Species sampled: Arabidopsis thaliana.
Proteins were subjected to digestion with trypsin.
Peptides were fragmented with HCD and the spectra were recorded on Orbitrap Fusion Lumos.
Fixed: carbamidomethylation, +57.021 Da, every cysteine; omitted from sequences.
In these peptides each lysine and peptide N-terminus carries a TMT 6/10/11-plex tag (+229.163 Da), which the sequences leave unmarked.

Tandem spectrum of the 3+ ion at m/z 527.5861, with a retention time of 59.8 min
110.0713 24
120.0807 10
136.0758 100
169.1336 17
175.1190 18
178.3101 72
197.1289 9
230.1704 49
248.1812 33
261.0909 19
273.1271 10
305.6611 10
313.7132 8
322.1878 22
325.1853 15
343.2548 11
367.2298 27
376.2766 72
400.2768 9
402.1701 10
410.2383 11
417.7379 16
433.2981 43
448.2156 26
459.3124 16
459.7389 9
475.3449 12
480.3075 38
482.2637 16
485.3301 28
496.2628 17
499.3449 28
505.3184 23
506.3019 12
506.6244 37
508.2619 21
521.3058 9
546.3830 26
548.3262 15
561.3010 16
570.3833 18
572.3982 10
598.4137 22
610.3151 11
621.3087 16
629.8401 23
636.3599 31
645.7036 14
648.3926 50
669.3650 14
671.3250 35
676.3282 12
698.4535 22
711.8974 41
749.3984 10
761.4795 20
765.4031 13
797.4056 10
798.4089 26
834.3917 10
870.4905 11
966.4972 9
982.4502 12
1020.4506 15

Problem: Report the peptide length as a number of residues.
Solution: 11 residues.

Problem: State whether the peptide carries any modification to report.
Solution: None to report.

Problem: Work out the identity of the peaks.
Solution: 136.08 [imm Y] | 175.12 [y1] | 230.17 [intact tag] | 448.22 [y4] | 508.26 [b2] | 561.30 [y5] | 671.33 [b3] | 676.33 [y6] | 834.39 [b4] | 1020.45 [b6]

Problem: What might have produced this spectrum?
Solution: DYYYADLGSER [0.99]

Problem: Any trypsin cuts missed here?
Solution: There are none.

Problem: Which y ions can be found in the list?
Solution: y1, y4, y5 and y6.

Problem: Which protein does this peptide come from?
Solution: Glutamate synthase 1 [NADH], chloroplastic (GLT1, Q9LV03), residues 311 to 321; number of other genes with the same peptide: 1.